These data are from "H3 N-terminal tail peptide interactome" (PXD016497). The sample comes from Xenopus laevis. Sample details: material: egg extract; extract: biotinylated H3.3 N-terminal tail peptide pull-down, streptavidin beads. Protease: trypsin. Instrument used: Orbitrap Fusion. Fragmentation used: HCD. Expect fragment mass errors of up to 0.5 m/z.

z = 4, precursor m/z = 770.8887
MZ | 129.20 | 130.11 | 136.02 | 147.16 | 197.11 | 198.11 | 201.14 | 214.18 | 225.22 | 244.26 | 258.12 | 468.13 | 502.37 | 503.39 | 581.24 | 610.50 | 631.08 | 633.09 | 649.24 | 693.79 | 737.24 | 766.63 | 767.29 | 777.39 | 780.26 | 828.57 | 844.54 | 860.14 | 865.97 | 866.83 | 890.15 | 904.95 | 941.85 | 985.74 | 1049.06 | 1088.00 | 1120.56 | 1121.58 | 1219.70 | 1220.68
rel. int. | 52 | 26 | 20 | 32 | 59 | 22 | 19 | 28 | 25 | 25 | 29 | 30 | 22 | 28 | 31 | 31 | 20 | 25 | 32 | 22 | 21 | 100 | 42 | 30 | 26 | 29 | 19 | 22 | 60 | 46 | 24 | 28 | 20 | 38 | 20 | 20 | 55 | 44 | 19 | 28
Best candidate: QLENLEQQKYDDEDIVDDIKFLLEK, 99%
Formula: C136H214N32O49
Calculated mass: 3079.5237 Da
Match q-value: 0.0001
Residues the ladder does not order: Q1-L5, E6-K9, Y10-I15, D18-I19, L22-E24
Fragment matches:
- 136.02: immonium Y
- 147.16: y1
- 214.18: a2
- 258.12: y2-H2O
- 468.13: b4-NH3
- 502.37: y4
- 503.39: y8^2
- 581.24: b5-NH3
- 610.50: y10^2
- 649.24: y5
- 766.63: precursor-H2O^4
- 777.39: y6
- 828.57: y20^3
- 865.97: b14-H2O^2 or y21^3
- 985.74: y16^2
- 1120.56: y9
- 1121.58: y9 M+1
- 1219.70: y10